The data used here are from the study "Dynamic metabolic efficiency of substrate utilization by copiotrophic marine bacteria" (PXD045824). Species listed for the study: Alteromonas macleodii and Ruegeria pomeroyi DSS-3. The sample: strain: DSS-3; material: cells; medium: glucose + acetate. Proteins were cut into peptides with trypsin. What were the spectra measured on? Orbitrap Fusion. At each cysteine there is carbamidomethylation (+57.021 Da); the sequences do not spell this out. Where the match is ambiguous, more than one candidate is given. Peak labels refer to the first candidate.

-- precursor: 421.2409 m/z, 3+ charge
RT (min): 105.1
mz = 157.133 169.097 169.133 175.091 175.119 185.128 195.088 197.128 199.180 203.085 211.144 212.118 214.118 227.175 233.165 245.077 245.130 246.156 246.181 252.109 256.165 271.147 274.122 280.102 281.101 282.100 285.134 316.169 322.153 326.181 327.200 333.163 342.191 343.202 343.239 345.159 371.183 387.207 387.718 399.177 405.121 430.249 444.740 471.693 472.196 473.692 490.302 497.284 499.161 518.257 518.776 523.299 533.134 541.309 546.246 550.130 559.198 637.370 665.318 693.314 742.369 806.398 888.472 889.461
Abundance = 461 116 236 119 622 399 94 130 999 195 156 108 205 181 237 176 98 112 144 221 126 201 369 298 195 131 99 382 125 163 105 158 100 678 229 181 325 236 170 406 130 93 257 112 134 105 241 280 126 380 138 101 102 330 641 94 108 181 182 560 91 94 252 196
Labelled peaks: 199.18 a2; 227.18 b2; 246.18 y2; 387.72 y6^2; 444.74 y8^2; 490.30 y4; 637.37 y5; 888.47 y8
Proposed peptide: LLFGGHFFPVK
Reliability: very strong, 99%
Runners-up: none in contention
PTMs: none | Formula: C65H92N14O12 | Calculated monoisotopic mass: 1260.7019 Da | Precursor mass error: -0.8 ppm | Explained intensity: 17% | From protein: Lipoprotein (SPO2776, Q5LPS3) | Location: 40-50 | Species: Ruegeria pomeroyi | Measured neutral mass: 1260.701 Da | Residues the ladder does not order: F8-P9, V10-K11